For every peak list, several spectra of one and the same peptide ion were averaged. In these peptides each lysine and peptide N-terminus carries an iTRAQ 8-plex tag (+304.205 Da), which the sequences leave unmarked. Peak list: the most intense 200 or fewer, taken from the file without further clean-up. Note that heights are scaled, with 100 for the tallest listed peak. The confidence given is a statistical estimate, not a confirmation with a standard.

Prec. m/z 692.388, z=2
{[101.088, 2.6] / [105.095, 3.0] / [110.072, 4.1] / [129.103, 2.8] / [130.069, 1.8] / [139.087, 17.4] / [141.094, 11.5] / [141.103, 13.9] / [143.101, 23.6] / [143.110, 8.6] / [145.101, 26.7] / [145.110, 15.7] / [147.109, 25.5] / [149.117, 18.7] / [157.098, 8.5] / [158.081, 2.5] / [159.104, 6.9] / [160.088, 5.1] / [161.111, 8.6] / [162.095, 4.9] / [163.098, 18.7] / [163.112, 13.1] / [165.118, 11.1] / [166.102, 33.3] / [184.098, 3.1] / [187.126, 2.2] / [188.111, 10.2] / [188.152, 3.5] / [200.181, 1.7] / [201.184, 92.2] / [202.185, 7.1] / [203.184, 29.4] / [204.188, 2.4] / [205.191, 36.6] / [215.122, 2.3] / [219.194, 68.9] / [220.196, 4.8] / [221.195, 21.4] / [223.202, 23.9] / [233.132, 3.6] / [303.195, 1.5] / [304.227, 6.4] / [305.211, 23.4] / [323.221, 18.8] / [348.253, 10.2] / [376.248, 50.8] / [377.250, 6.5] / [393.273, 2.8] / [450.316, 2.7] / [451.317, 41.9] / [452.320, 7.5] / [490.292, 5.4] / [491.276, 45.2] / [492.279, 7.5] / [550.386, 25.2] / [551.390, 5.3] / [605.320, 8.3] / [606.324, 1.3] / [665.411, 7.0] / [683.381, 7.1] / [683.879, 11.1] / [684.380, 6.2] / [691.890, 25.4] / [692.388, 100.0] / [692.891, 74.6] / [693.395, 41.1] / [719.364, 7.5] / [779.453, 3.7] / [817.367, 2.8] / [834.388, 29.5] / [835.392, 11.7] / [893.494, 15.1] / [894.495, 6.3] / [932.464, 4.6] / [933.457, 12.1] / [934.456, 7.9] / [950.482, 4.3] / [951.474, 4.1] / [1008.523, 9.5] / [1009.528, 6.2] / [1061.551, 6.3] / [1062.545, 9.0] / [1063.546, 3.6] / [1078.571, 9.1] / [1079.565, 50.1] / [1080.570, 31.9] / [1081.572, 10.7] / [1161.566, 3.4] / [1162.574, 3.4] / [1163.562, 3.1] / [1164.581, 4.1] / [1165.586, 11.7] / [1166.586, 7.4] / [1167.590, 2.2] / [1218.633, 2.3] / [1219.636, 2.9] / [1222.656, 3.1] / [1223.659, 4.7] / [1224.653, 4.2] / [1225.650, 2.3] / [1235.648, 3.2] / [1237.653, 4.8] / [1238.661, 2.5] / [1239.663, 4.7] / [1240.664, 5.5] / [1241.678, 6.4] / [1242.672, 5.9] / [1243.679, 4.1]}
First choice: AN[Deamidated]NNDVK
Match confidence: 0.98
Modified residues: deamidation on N2 | Theoretical neutral mass: 1382.7615 Da | Intensity explained: 40% | Backbone bonds with an ion: 6 of 6 | Protein's organism: Escherichia coli | Order not fixed by the main ion series: none
Annotation:
- 692.388: precursor^2
- 692.891: precursor^2+i
- 376.248: b1
- 491.276: b2
- 451.317: y1
- 693.395: precursor^2+2i
- 834.388: b5
- 550.386: y2
- 305.211: tag ion
- 893.494: y5
- 933.457: b6
- 835.392: b5+i
- 683.879: precursor-NH3^2
- 348.253: a1
- 1008.523: y6
- 605.320: b3
- 934.456: b6+i
- 452.320: y1+i
- 719.364: b4
- 492.279: b2+i
- 683.381: precursor-H2O^2
- 665.411: y3
- 377.250: b1+i
- 894.495: y5+i
- 684.380: precursor-NH3^2+i
- 1009.528: y6+i
- 551.390: y2+i
- 779.453: y4
- 817.367: b5-NH3
- 606.324: b3+i

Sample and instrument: The sample under study is from Escherichia coli. Ion dissociation was performed by HCD.